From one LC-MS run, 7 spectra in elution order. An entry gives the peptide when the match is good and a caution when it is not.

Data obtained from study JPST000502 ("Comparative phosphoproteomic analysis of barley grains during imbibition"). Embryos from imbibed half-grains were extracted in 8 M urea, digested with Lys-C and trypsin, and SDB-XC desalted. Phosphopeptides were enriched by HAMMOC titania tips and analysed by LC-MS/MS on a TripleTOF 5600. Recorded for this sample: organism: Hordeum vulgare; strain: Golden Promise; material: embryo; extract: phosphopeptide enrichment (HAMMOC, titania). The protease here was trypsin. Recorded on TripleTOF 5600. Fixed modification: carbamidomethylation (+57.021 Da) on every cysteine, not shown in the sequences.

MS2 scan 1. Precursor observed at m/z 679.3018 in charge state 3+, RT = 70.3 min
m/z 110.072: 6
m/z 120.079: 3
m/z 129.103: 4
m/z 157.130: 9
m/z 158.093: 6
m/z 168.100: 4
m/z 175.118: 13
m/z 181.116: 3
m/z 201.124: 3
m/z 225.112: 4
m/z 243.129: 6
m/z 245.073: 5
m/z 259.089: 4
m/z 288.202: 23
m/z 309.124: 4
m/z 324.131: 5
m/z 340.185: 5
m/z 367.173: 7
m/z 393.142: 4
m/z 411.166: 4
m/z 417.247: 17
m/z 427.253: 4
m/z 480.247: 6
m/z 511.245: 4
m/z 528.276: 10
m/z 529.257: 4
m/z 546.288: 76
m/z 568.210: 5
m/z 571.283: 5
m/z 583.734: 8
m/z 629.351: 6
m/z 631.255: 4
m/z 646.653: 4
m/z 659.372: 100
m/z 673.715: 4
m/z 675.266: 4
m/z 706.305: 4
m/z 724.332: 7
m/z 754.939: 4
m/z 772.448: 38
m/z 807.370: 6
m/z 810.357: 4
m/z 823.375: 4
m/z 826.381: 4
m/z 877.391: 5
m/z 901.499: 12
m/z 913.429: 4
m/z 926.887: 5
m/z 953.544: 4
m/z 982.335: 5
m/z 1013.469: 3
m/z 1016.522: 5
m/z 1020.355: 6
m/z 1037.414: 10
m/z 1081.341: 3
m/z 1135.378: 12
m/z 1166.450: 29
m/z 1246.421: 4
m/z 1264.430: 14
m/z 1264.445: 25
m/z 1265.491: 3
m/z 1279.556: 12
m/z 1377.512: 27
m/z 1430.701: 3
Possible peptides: {"LADAHS(+79.97)ETDDELIEELR": "50%", "LADAHSET(+79.97)DDELIEELR": "50%"}
Neutral mass: 2034.884 Da
Fragment annotation, taking the likeliest candidate:
m/z 110.072: 6 <imm H>
m/z 120.079: 3 <none>
m/z 129.103: 4 <none>
m/z 157.130: 9 <none>
m/z 158.093: 6 <y1-NH3>
m/z 168.100: 4 <none>
m/z 175.118: 13 <y1>
m/z 181.116: 3 <none>
m/z 201.124: 3 <none>
m/z 225.112: 4 <none>
m/z 243.129: 6 <none>
m/z 245.073: 5 <none>
m/z 259.089: 4 <none>
m/z 288.202: 23 <y2>
m/z 309.124: 4 <none>
m/z 324.131: 5 <int DAH>
m/z 340.185: 5 <none>
m/z 367.173: 7 <none>
m/z 393.142: 4 <none>
m/z 411.166: 4 <none>
m/z 417.247: 17 <y3>
m/z 427.253: 4 <none>
m/z 480.247: 6 <none>
m/z 511.245: 4 <none>
m/z 528.276: 10 <y4-H2O>
m/z 529.257: 4 <y4-NH3>
m/z 546.288: 76 <y4>
m/z 568.210: 5 <b10²⁺>
m/z 571.283: 5 <none>
m/z 583.734: 8 <b11-H3PO4²⁺>
m/z 629.351: 6 <none>
m/z 631.255: 4 <none>
m/z 646.653: 4 <precursor-H3PO4³⁺>
m/z 659.372: 100 <y5>
m/z 673.715: 4 <none>
m/z 675.266: 4 <none>
m/z 706.305: 4 <b7-H3PO4>
m/z 724.332: 7 <none>
m/z 754.939: 4 <none>
m/z 772.448: 38 <y6>
m/z 807.370: 6 <b8-H3PO4>
m/z 810.357: 4 <none>
m/z 823.375: 4 <none>
m/z 826.381: 4 <none>
m/z 877.391: 5 <y15-H3PO4²⁺>
m/z 901.499: 12 <y7>
m/z 913.429: 4 <none>
m/z 926.887: 5 <none>
m/z 953.544: 4 <none>
m/z 982.335: 5 <none>
m/z 1013.469: 3 <none>
m/z 1016.522: 5 <y8>
m/z 1020.355: 6 <b9>
m/z 1037.414: 10 <b10-H3PO4>
m/z 1081.341: 3 <none>
m/z 1135.378: 12 <b10>
m/z 1166.450: 29 <b11-H3PO4>
m/z 1246.421: 4 <b11-H2O>
m/z 1264.430: 14 <b11>
m/z 1264.445: 25 <none>
m/z 1265.491: 3 <none>
m/z 1279.556: 12 <b12-H3PO4>
m/z 1377.512: 27 <b12>
m/z 1430.701: 3 <none>

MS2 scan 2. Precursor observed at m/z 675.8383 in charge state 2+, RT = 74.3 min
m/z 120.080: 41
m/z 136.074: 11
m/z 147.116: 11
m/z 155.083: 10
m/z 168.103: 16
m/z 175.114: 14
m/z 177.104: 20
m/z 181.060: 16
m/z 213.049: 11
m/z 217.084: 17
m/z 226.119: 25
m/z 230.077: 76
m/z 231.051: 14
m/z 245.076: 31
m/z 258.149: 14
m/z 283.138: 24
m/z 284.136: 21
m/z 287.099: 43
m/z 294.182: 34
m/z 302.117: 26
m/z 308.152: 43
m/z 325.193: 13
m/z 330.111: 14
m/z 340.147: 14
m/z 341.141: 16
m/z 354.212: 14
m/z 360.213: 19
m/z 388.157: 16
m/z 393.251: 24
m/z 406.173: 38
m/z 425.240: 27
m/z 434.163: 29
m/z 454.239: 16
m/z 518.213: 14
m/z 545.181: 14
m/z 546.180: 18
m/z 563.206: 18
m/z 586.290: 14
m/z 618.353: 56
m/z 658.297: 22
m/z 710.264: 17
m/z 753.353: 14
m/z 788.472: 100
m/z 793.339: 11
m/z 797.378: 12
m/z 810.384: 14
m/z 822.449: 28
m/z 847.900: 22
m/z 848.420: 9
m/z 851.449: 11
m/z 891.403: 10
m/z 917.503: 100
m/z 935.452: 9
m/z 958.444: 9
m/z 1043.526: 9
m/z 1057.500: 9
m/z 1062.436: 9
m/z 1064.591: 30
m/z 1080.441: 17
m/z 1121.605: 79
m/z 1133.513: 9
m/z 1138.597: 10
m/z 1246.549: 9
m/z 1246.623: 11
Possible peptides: {"NDGFEIGPQVFK": "99%"}
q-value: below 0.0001; Neutral mass: 1349.662 Da
Fragment annotation:
m/z 120.080: 41 <imm F>
m/z 136.074: 11 <none>
m/z 147.116: 11 <none>
m/z 155.083: 10 <int GP>
m/z 168.103: 16 <none>
m/z 175.114: 14 <none>
m/z 177.104: 20 <none>
m/z 181.060: 16 <none>
m/z 213.049: 11 <b2-NH3>
m/z 217.084: 17 <none>
m/z 226.119: 25 <int PQ>
m/z 230.077: 76 <b2>
m/z 231.051: 14 <none>
m/z 245.076: 31 <none>
m/z 258.149: 14 <none>
m/z 283.138: 24 <none>
m/z 284.136: 21 <none>
m/z 287.099: 43 <b3>
m/z 294.182: 34 <y2>
m/z 302.117: 26 <none>
m/z 308.152: 43 <none>
m/z 325.193: 13 <none>
m/z 330.111: 14 <none>
m/z 340.147: 14 <none>
m/z 341.141: 16 <none>
m/z 354.212: 14 <none>
m/z 360.213: 19 <none>
m/z 388.157: 16 <none>
m/z 393.251: 24 <y3>
m/z 406.173: 38 <a4>
m/z 425.240: 27 <none>
m/z 434.163: 29 <b4>
m/z 454.239: 16 <none>
m/z 518.213: 14 <none>
m/z 545.181: 14 <none>
m/z 546.180: 18 <b5-NH3>
m/z 563.206: 18 <b5>
m/z 586.290: 14 <none>
m/z 618.353: 56 <y5>
m/z 658.297: 22 <none>
m/z 710.264: 17 <none>
m/z 753.353: 14 <none>
m/z 788.472: 100 <y7>
m/z 793.339: 11 <none>
m/z 797.378: 12 <none>
m/z 810.384: 14 <none>
m/z 822.449: 28 <none>
m/z 847.900: 22 <none>
m/z 848.420: 9 <none>
m/z 851.449: 11 <none>
m/z 891.403: 10 <none>
m/z 917.503: 100 <y8>
m/z 935.452: 9 <none>
m/z 958.444: 9 <b9>
m/z 1043.526: 9 <none>
m/z 1057.500: 9 <b10>
m/z 1062.436: 9 <none>
m/z 1064.591: 30 <y9>
m/z 1080.441: 17 <none>
m/z 1121.605: 79 <y10>
m/z 1133.513: 9 <none>
m/z 1138.597: 10 <none>
m/z 1246.549: 9 <none>
m/z 1246.623: 11 <none>

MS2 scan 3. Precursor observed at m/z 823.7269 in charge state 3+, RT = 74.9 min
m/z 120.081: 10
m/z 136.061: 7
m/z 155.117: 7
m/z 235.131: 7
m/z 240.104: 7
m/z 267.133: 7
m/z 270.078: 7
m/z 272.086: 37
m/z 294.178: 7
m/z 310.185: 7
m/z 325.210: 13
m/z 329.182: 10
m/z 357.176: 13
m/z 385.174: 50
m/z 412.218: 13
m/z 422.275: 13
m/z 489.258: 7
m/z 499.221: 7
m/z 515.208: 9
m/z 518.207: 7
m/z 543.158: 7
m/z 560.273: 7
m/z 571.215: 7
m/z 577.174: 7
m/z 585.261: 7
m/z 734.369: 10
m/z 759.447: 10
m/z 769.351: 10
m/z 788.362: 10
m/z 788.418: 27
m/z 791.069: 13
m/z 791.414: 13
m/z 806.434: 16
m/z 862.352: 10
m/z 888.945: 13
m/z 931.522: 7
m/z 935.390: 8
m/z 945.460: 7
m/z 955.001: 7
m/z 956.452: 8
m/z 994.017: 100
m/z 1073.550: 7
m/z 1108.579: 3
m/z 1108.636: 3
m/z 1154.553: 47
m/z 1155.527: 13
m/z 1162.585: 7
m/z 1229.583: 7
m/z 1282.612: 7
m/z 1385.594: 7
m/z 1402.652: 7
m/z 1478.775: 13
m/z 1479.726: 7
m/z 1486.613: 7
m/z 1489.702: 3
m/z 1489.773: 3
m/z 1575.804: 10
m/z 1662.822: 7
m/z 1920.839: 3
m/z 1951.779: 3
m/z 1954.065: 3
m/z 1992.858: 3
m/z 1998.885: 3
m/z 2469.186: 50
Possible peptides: {"S(+79.97)DSIPLNSPPVKPTEQEFFTR": "65%", "SDS(+79.97)IPLNSPPVKPTEQEFFTR": "20%"}
Neutral mass: 2468.159 Da
Fragment annotation, taking the likeliest candidate:
m/z 120.081: 10 <imm F>
m/z 136.061: 7 <none>
m/z 155.117: 7 <none>
m/z 235.131: 7 <none>
m/z 240.104: 7 <none>
m/z 267.133: 7 <none>
m/z 270.078: 7 <none>
m/z 272.086: 37 <b3-H3PO4>
m/z 294.178: 7 <none>
m/z 310.185: 7 <none>
m/z 325.210: 13 <none>
m/z 329.182: 10 <none>
m/z 357.176: 13 <none>
m/z 385.174: 50 <b4-H3PO4>
m/z 412.218: 13 <int PLNS>
m/z 422.275: 13 <int PPVK>
m/z 489.258: 7 <none>
m/z 499.221: 7 <none>
m/z 515.208: 9 <none>
m/z 518.207: 7 <none>
m/z 543.158: 7 <none>
m/z 560.273: 7 <none>
m/z 571.215: 7 <none>
m/z 577.174: 7 <none>
m/z 585.261: 7 <none>
m/z 734.369: 10 <none>
m/z 759.447: 10 <none>
m/z 769.351: 10 <none>
m/z 788.362: 10 <none>
m/z 788.418: 27 <y13²⁺>
m/z 791.069: 13 <precursor-H3PO4³⁺>
m/z 791.414: 13 <none>
m/z 806.434: 16 <none>
m/z 862.352: 10 <none>
m/z 888.945: 13 <y15²⁺>
m/z 931.522: 7 <none>
m/z 935.390: 8 <none>
m/z 945.460: 7 <none>
m/z 955.001: 7 <none>
m/z 956.452: 8 <y7>
m/z 994.017: 100 <y17²⁺>
m/z 1073.550: 7 <none>
m/z 1108.579: 3 <none>
m/z 1108.636: 3 <none>
m/z 1154.553: 47 <y9>
m/z 1155.527: 13 <none>
m/z 1162.585: 7 <none>
m/z 1229.583: 7 <none>
m/z 1282.612: 7 <none>
m/z 1385.594: 7 <none>
m/z 1402.652: 7 <none>
m/z 1478.775: 13 <y12>
m/z 1479.726: 7 <none>
m/z 1486.613: 7 <none>
m/z 1489.702: 3 <none>
m/z 1489.773: 3 <none>
m/z 1575.804: 10 <y13>
m/z 1662.822: 7 <y14>
m/z 1920.839: 3 <none>
m/z 1951.779: 3 <none>
m/z 1954.065: 3 <none>
m/z 1992.858: 3 <none>
m/z 1998.885: 3 <none>
m/z 2469.186: 50 <precursor>

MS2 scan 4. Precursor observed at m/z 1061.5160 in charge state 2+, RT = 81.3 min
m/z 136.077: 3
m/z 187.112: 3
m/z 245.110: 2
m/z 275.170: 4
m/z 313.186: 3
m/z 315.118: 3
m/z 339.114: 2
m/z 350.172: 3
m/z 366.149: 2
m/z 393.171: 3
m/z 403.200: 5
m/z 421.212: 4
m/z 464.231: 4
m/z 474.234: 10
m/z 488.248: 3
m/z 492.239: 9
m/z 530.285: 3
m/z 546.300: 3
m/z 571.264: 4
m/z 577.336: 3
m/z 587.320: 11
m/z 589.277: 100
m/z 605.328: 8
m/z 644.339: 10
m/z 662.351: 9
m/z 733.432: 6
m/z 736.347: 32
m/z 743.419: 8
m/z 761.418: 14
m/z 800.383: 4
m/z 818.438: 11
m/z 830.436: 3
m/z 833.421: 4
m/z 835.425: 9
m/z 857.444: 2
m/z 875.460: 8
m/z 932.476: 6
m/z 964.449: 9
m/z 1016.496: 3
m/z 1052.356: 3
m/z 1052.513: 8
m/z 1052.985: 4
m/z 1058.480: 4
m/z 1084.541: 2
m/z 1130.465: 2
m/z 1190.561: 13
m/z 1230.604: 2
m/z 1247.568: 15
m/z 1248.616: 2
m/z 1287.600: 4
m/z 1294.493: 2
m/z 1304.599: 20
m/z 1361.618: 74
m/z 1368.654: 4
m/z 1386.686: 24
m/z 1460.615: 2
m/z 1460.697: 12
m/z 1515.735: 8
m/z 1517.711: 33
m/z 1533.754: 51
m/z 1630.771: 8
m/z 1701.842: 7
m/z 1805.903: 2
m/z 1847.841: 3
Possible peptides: {"SVYAALGVGGGPEEVFPGCQK": "99%"}
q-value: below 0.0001; Neutral mass: 2121.017 Da
Fragment annotation:
m/z 136.077: 3 <imm Y>
m/z 187.112: 3 <none>
m/z 245.110: 2 <none>
m/z 275.170: 4 <y2>
m/z 313.186: 3 <int AALG>
m/z 315.118: 3 <none>
m/z 339.114: 2 <none>
m/z 350.172: 3 <b3>
m/z 366.149: 2 <none>
m/z 393.171: 3 <none>
m/z 403.200: 5 <b4-H2O>
m/z 421.212: 4 <b4>
m/z 464.231: 4 <none>
m/z 474.234: 10 <b5-H2O>
m/z 488.248: 3 <none>
m/z 492.239: 9 <b5>
m/z 530.285: 3 <none>
m/z 546.300: 3 <none>
m/z 571.264: 4 <none>
m/z 577.336: 3 <a6>
m/z 587.320: 11 <b6-H2O>
m/z 589.277: 100 <y5>
m/z 605.328: 8 <b6>
m/z 644.339: 10 <b7-H2O>
m/z 662.351: 9 <b7>
m/z 733.432: 6 <none>
m/z 736.347: 32 <y6>
m/z 743.419: 8 <b8-H2O>
m/z 761.418: 14 <b8>
m/z 800.383: 4 <none>
m/z 818.438: 11 <b9>
m/z 830.436: 3 <none>
m/z 833.421: 4 <none>
m/z 835.425: 9 <y7>
m/z 857.444: 2 <b10-H2O>
m/z 875.460: 8 <b10>
m/z 932.476: 6 <b11>
m/z 964.449: 9 <y8>
m/z 1016.496: 3 <none>
m/z 1052.356: 3 <none>
m/z 1052.513: 8 <precursor-H2O²⁺>
m/z 1052.985: 4 <precursor-NH3²⁺>
m/z 1058.480: 4 <none>
m/z 1084.541: 2 <none>
m/z 1130.465: 2 <none>
m/z 1190.561: 13 <y10>
m/z 1230.604: 2 <none>
m/z 1247.568: 15 <y11>
m/z 1248.616: 2 <none>
m/z 1287.600: 4 <b14>
m/z 1294.493: 2 <none>
m/z 1304.599: 20 <y12>
m/z 1361.618: 74 <y13>
m/z 1368.654: 4 <b15-H2O>
m/z 1386.686: 24 <b15>
m/z 1460.615: 2 <none>
m/z 1460.697: 12 <y14>
m/z 1515.735: 8 <b16-H2O>
m/z 1517.711: 33 <y15>
m/z 1533.754: 51 <b16>
m/z 1630.771: 8 <y16>
m/z 1701.842: 7 <y17>
m/z 1805.903: 2 <none>
m/z 1847.841: 3 <b19>

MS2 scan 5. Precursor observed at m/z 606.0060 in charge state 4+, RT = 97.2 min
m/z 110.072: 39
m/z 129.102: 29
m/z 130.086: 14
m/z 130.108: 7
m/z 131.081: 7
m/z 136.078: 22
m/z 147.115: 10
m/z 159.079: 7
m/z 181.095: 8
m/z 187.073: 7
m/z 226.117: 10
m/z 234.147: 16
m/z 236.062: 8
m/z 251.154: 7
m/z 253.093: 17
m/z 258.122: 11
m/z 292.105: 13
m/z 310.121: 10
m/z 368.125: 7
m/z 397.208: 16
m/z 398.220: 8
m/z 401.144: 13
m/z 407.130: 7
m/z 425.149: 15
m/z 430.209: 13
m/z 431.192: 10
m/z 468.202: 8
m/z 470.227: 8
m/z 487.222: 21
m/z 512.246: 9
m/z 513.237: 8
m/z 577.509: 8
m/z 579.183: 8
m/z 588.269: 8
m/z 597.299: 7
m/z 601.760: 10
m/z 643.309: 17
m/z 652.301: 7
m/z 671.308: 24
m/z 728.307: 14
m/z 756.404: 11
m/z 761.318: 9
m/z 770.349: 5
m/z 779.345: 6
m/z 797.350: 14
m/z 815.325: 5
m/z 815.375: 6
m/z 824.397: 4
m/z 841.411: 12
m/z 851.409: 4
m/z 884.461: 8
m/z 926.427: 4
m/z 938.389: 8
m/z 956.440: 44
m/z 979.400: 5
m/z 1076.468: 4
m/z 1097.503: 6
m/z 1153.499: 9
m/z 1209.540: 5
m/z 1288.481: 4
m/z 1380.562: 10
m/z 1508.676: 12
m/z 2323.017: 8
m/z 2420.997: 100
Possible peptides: {"DASRGPSLGDHDGDKS(+79.97)SFDYSK": "50%", "DASRGPSLGDHDGDKSS(+79.97)FDYSK": "50%"}
Neutral mass: 2419.995 Da
Fragment annotation, taking the likeliest candidate:
m/z 110.072: 39 <imm H>
m/z 129.102: 29 <y1-H2O>
m/z 130.086: 14 <y1-NH3>
m/z 130.108: 7 <none>
m/z 131.081: 7 <none>
m/z 136.078: 22 <imm Y>
m/z 147.115: 10 <y1>
m/z 159.079: 7 <a2>
m/z 181.095: 8 <none>
m/z 187.073: 7 <b2>
m/z 226.117: 10 <none>
m/z 234.147: 16 <y2>
m/z 236.062: 8 <none>
m/z 251.154: 7 <none>
m/z 253.093: 17 <none>
m/z 258.122: 11 <none>
m/z 292.105: 13 <none>
m/z 310.121: 10 <none>
m/z 368.125: 7 <none>
m/z 397.208: 16 <y3>
m/z 398.220: 8 <none>
m/z 401.144: 13 <none>
m/z 407.130: 7 <none>
m/z 425.149: 15 <none>
m/z 430.209: 13 <b4>
m/z 431.192: 10 <none>
m/z 468.202: 8 <none>
m/z 470.227: 8 <int PSLGD>
m/z 487.222: 21 <b5>
m/z 512.246: 9 <none>
m/z 513.237: 8 <none>
m/z 577.509: 8 <none>
m/z 579.183: 8 <none>
m/z 588.269: 8 <none>
m/z 597.299: 7 <none>
m/z 601.760: 10 <precursor-NH3⁴⁺>
m/z 643.309: 17 <none>
m/z 652.301: 7 <none>
m/z 671.308: 24 <b7>
m/z 728.307: 14 <none>
m/z 756.404: 11 <none>
m/z 761.318: 9 <none>
m/z 770.349: 5 <none>
m/z 779.345: 6 <none>
m/z 797.350: 14 <none>
m/z 815.325: 5 <none>
m/z 815.375: 6 <none>
m/z 824.397: 4 <b9-NH3>
m/z 841.411: 12 <b9>
m/z 851.409: 4 <none>
m/z 884.461: 8 <none>
m/z 926.427: 4 <none>
m/z 938.389: 8 <none>
m/z 956.440: 44 <b10>
m/z 979.400: 5 <none>
m/z 1076.468: 4 <b11-NH3>
m/z 1097.503: 6 <none>
m/z 1153.499: 9 <y21²⁺>
m/z 1209.540: 5 <none>
m/z 1288.481: 4 <none>
m/z 1380.562: 10 <b14>
m/z 1508.676: 12 <b15>
m/z 2323.017: 8 <none>
m/z 2420.997: 100 <precursor>

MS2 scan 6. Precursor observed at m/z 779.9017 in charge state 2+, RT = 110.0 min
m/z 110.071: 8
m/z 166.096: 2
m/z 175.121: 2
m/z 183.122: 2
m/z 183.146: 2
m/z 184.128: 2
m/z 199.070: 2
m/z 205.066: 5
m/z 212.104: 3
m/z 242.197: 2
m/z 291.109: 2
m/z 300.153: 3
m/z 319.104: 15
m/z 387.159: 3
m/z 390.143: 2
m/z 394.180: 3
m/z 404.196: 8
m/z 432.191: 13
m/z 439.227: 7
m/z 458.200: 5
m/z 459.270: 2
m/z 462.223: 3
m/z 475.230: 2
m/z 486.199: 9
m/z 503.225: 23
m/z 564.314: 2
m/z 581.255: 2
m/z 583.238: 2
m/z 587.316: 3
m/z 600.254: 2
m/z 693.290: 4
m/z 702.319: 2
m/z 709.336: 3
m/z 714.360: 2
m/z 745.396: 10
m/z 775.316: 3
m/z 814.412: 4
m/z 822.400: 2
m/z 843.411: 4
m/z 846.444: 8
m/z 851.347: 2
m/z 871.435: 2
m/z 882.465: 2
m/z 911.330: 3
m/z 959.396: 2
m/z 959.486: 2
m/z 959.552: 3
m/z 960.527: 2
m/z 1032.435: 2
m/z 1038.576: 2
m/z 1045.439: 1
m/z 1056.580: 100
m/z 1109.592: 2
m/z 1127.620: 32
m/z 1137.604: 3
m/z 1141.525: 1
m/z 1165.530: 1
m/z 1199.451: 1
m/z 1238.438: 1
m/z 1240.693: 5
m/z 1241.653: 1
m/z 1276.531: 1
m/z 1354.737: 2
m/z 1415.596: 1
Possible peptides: {"M(+15.99)GNIAPLTGTQGQVR": "99%"}
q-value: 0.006; Neutral mass: 1557.789 Da
Fragment annotation:
m/z 110.071: 8 <none>
m/z 166.096: 2 <none>
m/z 175.121: 2 <y1>
m/z 183.122: 2 <none>
m/z 183.146: 2 <none>
m/z 184.128: 2 <none>
m/z 199.070: 2 <none>
m/z 205.066: 5 <b2>
m/z 212.104: 3 <none>
m/z 242.197: 2 <none>
m/z 291.109: 2 <a3>
m/z 300.153: 3 <none>
m/z 319.104: 15 <b3>
m/z 387.159: 3 <none>
m/z 390.143: 2 <none>
m/z 394.180: 3 <none>
m/z 404.196: 8 <a4>
m/z 432.191: 13 <b4>
m/z 439.227: 7 <b5-CH4SO>
m/z 458.200: 5 <none>
m/z 459.270: 2 <y4>
m/z 462.223: 3 <none>
m/z 475.230: 2 <a5>
m/z 486.199: 9 <b5-NH3>
m/z 503.225: 23 <b5>
m/z 564.314: 2 <y11²⁺>
m/z 581.255: 2 <none>
m/z 583.238: 2 <none>
m/z 587.316: 3 <y5>
m/z 600.254: 2 <none>
m/z 693.290: 4 <none>
m/z 702.319: 2 <none>
m/z 709.336: 3 <none>
m/z 714.360: 2 <none>
m/z 745.396: 10 <y7>
m/z 775.316: 3 <none>
m/z 814.412: 4 <b8>
m/z 822.400: 2 <none>
m/z 843.411: 4 <none>
m/z 846.444: 8 <y8>
m/z 851.347: 2 <none>
m/z 871.435: 2 <b9>
m/z 882.465: 2 <none>
m/z 911.330: 3 <none>
m/z 959.396: 2 <none>
m/z 959.486: 2 <none>
m/z 959.552: 3 <none>
m/z 960.527: 2 <none>
m/z 1032.435: 2 <none>
m/z 1038.576: 2 <y10-H2O>
m/z 1045.439: 1 <none>
m/z 1056.580: 100 <y10>
m/z 1109.592: 2 <y11-H2O>
m/z 1127.620: 32 <y11>
m/z 1137.604: 3 <none>
m/z 1141.525: 1 <none>
m/z 1165.530: 1 <none>
m/z 1199.451: 1 <none>
m/z 1238.438: 1 <none>
m/z 1240.693: 5 <y12>
m/z 1241.653: 1 <none>
m/z 1276.531: 1 <none>
m/z 1354.737: 2 <y13>
m/z 1415.596: 1 <none>

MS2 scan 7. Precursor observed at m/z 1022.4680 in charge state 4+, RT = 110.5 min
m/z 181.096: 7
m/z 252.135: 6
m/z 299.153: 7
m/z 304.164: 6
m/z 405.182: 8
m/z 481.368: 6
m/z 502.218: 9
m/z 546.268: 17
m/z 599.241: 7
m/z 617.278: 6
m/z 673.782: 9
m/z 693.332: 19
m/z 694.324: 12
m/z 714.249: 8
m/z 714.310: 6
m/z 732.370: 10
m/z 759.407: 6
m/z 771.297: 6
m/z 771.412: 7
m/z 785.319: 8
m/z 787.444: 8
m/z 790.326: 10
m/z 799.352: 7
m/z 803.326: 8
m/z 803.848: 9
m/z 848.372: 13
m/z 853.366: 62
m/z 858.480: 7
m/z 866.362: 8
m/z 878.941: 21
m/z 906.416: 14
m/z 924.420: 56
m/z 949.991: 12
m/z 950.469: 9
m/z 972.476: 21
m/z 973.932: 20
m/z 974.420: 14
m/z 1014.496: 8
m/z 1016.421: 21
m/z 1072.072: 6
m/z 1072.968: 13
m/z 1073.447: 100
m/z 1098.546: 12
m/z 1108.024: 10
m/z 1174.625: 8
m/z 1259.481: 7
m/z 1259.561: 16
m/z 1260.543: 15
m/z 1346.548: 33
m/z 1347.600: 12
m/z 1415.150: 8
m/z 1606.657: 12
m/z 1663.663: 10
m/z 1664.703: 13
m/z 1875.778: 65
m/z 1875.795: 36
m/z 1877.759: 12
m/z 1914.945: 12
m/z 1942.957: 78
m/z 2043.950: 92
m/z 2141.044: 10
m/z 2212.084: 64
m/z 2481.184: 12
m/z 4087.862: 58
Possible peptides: {"REVAAFLAQTSHETTGGWPTAPDGPYSWGYCFNQER": "90%"}
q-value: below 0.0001; Neutral mass: 4085.843 Da
Fragment annotation:
m/z 181.096: 7 <none>
m/z 252.135: 6 <none>
m/z 299.153: 7 <none>
m/z 304.164: 6 <y2>
m/z 405.182: 8 <none>
m/z 481.368: 6 <none>
m/z 502.218: 9 <none>
m/z 546.268: 17 <y4>
m/z 599.241: 7 <none>
m/z 617.278: 6 <none>
m/z 673.782: 9 <y10²⁺>
m/z 693.332: 19 <y5>
m/z 694.324: 12 <none>
m/z 714.249: 8 <none>
m/z 714.310: 6 <none>
m/z 732.370: 10 <none>
m/z 759.407: 6 <none>
m/z 771.297: 6 <none>
m/z 771.412: 7 <none>
m/z 785.319: 8 <none>
m/z 787.444: 8 <b7>
m/z 790.326: 10 <none>
m/z 799.352: 7 <none>
m/z 803.326: 8 <none>
m/z 803.848: 9 <y12²⁺>
m/z 848.372: 13 <none>
m/z 853.366: 62 <y6>
m/z 858.480: 7 <b8>
m/z 866.362: 8 <none>
m/z 878.941: 21 <b17²⁺>
m/z 906.416: 14 <none>
m/z 924.420: 56 <none>
m/z 949.991: 12 <none>
m/z 950.469: 9 <none>
m/z 972.476: 21 <none>
m/z 973.932: 20 <none>
m/z 974.420: 14 <none>
m/z 1014.496: 8 <none>
m/z 1016.421: 21 <y7>
m/z 1072.072: 6 <none>
m/z 1072.968: 13 <y18²⁺>
m/z 1073.447: 100 <y8>
m/z 1098.546: 12 <none>
m/z 1108.024: 10 <none>
m/z 1174.625: 8 <b11>
m/z 1259.481: 7 <none>
m/z 1259.561: 16 <none>
m/z 1260.543: 15 <none>
m/z 1346.548: 33 <y10>
m/z 1347.600: 12 <none>
m/z 1415.150: 8 <none>
m/z 1606.657: 12 <y12>
m/z 1663.663: 10 <y13>
m/z 1664.703: 13 <none>
m/z 1875.778: 65 <y15>
m/z 1875.795: 36 <none>
m/z 1877.759: 12 <none>
m/z 1914.945: 12 <a18>
m/z 1942.957: 78 <b18>
m/z 2043.950: 92 <none>
m/z 2141.044: 10 <b20>
m/z 2212.084: 64 <b21>
m/z 2481.184: 12 <b24>
m/z 4087.862: 58 <none>